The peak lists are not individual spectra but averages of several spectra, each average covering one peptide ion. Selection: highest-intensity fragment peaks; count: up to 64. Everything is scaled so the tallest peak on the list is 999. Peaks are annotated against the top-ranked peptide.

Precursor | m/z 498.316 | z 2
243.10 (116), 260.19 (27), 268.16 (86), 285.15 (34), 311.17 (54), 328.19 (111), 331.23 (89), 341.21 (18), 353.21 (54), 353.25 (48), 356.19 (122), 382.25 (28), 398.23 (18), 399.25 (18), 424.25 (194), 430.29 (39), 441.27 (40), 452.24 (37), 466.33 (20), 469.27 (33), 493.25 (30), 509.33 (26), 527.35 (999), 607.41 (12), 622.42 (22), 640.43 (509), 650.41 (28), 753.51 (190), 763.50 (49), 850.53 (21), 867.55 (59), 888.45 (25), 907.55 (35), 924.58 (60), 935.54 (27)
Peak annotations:
mz,ion
260.19,y2
331.23,y3
430.29,y4
527.35,y5
640.43,y6
753.51,y7
867.55,y8
924.58,y9
243.10,b3
356.19,b4
469.27,b5
850.53,y8-NH3
907.55,y9-NH3
452.24,b5-NH3
328.19,a4
441.27,a5
268.16,int. PVA
285.15,int. GNL
341.21,int. NLI
398.23,int. GNLI
Best candidate: AGNLIPVALK, probability 99%
Molecular formula: C46H82N12O12
Calculated mass: 994.6175 Da
Matched intensity: 81%
Order not fixed by the main ion series: L9-K10

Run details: The sample comes from Zea mays. Fragmentation | CID.